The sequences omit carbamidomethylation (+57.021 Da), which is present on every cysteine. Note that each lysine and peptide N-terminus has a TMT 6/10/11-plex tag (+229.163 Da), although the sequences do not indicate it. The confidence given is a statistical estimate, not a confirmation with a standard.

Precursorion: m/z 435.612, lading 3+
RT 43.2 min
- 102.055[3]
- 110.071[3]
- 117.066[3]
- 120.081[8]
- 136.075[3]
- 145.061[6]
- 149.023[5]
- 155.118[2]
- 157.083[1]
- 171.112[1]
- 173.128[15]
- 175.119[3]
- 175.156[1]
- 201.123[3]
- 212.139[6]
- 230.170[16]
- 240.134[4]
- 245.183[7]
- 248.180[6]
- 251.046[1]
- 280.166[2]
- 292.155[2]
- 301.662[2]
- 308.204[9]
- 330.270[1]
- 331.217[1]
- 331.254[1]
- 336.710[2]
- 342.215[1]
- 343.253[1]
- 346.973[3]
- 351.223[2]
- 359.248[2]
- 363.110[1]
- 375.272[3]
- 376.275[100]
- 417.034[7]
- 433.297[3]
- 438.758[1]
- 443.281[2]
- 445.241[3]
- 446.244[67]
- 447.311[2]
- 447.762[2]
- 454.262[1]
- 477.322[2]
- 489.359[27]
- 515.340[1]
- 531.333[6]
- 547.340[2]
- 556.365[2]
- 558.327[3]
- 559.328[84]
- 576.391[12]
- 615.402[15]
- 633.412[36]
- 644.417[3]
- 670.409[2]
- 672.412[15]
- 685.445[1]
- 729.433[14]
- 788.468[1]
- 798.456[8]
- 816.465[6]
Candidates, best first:
1. TDLLGSLK (0.99)
PTMs: only the fixed ones
Formula: C53[13C]8H107N11[15N]2O17
Matched intensity: 82%
Bonds covered: 7 of 7
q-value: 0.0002
Source protein: DUF4198 domain-containing protein (DQK91_11590, A0A6P1ZI31)
Location: 73-80
Protein's organism: Oceanidesulfovibrio marinus
Measured neutral mass: 1303.814 Da
Residues the ladder does not order: none
Fragment assignments:
- 102.055[3] unknown
- 110.071[3] unknown
- 117.066[3] internal GS-CO
- 120.081[8] unknown
- 136.075[3] unknown
- 145.061[6] internal GS
- 149.023[5] unknown
- 155.118[2] unknown
- 157.083[1] unknown
- 171.112[1] internal LG
- 173.128[15] internal SL-CO
- 175.119[3] unknown
- 175.156[1] unknown
- 201.123[3] internal SL
- 212.139[6] unknown
- 230.170[16] intact tag
- 240.134[4] unknown
- 245.183[7] y2++
- 248.180[6] unknown
- 251.046[1] unknown
- 280.166[2] unknown
- 292.155[2] unknown
- 301.662[2] unknown
- 308.204[9] y4-H2O++
- 330.270[1] unknown
- 331.217[1] b1
- 331.254[1] unknown
- 336.710[2] unknown
- 342.215[1] unknown
- 343.253[1] unknown
- 346.973[3] unknown
- 351.223[2] unknown
- 359.248[2] y1-NH3
- 363.110[1] unknown
- 375.272[3] unknown
- 376.275[100] y1
- 417.034[7] unknown
- 433.297[3] unknown
- 438.758[1] unknown
- 443.281[2] unknown
- 445.241[3] unknown
- 446.244[67] b2
- 447.311[2] unknown
- 447.762[2] unknown
- 454.262[1] unknown
- 477.322[2] unknown
- 489.359[27] y2
- 515.340[1] unknown
- 531.333[6] a3
- 547.340[2] unknown
- 556.365[2] unknown
- 558.327[3] unknown
- 559.328[84] b3
- 576.391[12] y3
- 615.402[15] y4-H2O
- 633.412[36] y4
- 644.417[3] a4
- 670.409[2] unknown
- 672.412[15] b4
- 685.445[1] unknown
- 729.433[14] b5
- 788.468[1] a6
- 798.456[8] b6-H2O
- 816.465[6] b6

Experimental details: The sample was sourced from Oceanidesulfovibrio marinus. Experimental condition: run type: fraction series; strain: CS1; material: cells. The proteins underwent trypsin digestion. Instrument = Q Exactive Plus; fragmentation = HCD.